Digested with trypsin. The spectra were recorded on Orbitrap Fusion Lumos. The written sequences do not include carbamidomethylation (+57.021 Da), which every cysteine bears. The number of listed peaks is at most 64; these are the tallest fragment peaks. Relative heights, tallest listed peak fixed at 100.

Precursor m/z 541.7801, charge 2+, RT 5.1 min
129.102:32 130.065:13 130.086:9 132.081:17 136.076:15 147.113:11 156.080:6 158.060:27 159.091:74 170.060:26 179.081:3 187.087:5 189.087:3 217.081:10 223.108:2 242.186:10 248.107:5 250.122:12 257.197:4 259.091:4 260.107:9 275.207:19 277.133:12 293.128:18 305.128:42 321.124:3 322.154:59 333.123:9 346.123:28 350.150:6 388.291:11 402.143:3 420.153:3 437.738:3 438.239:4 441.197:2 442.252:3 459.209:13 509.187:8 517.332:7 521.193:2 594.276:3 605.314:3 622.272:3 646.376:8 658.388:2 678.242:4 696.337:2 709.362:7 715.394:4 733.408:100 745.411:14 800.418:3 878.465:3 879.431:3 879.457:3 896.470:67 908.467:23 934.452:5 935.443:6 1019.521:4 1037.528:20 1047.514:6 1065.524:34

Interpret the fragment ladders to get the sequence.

Precursor (2+) at m/z 541.7801: neutral mass 1081.546 Da.

y series, reading in from the C-terminus, initial value water plus a proton (19.018):
y1 147.113: +128.095 = K
y2 275.207: +128.094 = K
y3 388.291: +113.084 = L/I
y4 517.332: +129.041 = E
y5 646.376: +129.044 = E
y6 733.408: +87.032 = S
y7 896.470: +163.062 = Y
The whole peptide (MH+) lies 186.08 above the last y ion, matching W

The matched peptide reads WYSEELKK and has a calculated mass of 1081.544 Da. The masses do not tell L from I, so that choice is not read from the ladders.

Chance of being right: 99%
Peaks accounted for: y1-H2O 129.102, y1-NH3 130.086, Y immonium 136.076, y1 147.113, W immonium 159.091, internal SE-CO 189.087, internal SE 217.081, internal LK 242.186, y2-H2O 257.197, internal EE 259.091, y2 275.207, a2 322.154, internal SEE 346.123, b2 350.150, y3 388.291, internal SEEL 459.209, internal YSEE 509.187, y4 517.332, y5 646.376, y6-H2O 715.394, y6 733.408, y7-H2O 878.465, y7 896.470